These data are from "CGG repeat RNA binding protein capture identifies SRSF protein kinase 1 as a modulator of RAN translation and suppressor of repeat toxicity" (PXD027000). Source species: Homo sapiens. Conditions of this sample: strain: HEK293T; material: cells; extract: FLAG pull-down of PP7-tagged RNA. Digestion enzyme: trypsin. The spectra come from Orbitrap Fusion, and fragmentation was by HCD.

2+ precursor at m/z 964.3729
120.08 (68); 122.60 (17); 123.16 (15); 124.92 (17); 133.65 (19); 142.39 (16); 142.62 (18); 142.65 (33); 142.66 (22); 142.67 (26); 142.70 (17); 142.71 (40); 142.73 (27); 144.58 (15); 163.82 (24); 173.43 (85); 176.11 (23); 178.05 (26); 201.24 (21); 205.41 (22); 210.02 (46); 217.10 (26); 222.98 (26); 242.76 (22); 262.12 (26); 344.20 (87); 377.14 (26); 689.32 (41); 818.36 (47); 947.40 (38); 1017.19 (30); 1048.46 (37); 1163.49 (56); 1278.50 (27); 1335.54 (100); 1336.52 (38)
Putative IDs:
#1 FNDSEGDDTEETEDYR[Label:13C(6)] | 99%
Precursor mass error: -1.2 ppm
Intensity explained: 45%
Bonds covered: 10 of 15
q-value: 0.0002
From protein: Bcl-2-associated transcription factor 1 (BCLAF1, Q9NYF8)
Precursor neutral mass: 1926.731 Da
Residues the ladder does not order: F1-N2, S4-E5, T12-D14, Y15-R16
Annotated peaks:
* 1335.54 = y11
* 344.20 = y2
* 120.08 = imm. F
* 1163.49 = y9
* 818.36 = y6
* 689.32 = y5
* 947.40 = y7
* 1048.46 = y8
* 1278.50 = y10
* 377.14 = b3
* 262.12 = b2